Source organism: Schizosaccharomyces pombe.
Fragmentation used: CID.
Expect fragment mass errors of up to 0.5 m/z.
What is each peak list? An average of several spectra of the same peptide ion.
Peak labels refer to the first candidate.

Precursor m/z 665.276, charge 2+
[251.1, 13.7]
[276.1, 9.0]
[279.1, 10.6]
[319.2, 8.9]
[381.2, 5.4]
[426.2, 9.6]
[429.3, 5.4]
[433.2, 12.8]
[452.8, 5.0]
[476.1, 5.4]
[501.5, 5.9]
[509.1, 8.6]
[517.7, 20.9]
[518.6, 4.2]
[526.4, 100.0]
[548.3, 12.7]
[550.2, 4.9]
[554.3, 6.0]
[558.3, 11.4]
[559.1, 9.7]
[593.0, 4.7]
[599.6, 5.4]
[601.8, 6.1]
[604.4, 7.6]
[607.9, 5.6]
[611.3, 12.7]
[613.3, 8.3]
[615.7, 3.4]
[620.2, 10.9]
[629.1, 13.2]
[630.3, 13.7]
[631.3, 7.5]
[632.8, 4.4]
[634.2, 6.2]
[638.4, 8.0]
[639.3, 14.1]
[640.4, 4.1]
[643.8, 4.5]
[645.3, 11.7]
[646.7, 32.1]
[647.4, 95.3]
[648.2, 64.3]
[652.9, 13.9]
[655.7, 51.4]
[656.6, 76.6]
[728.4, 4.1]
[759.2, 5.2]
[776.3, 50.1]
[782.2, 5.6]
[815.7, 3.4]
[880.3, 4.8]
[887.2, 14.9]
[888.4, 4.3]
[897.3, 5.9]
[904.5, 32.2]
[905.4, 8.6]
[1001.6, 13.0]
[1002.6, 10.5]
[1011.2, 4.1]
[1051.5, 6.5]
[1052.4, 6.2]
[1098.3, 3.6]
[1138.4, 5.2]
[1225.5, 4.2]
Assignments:
319.2 y3+ +SGR
433.2 y4+ +N
548.3 y5+ +D
776.3 y7+ +NN
904.5 y8+ +Q
452.8 y8++
1051.5 y9+ +F
526.4 y9++
607.9 y10++ +Y
279.1 b2+ +DY
426.2 b3+ +F
554.3 b4+ +Q
782.2 b6+ +NN
897.3 b7+ +D
1098.3 b9+ +NS
645.3 y6-NH3+
880.3 b7-NH3+
1138.4 b10-NH3+
251.1 a2+
656.6 precursor-H2O++
905.4 y8+ 13C
What it could be:
* DYFQNNDNSGR	0.99
Modifications: none
Calculated mass: 1328.5382 Da
Matched intensity: 42%
Protein: mRNA cap guanine-N(7) methyltransferase (pcm1, O74880)
Protein positions: 39-49
Organism: Schizosaccharomyces pombe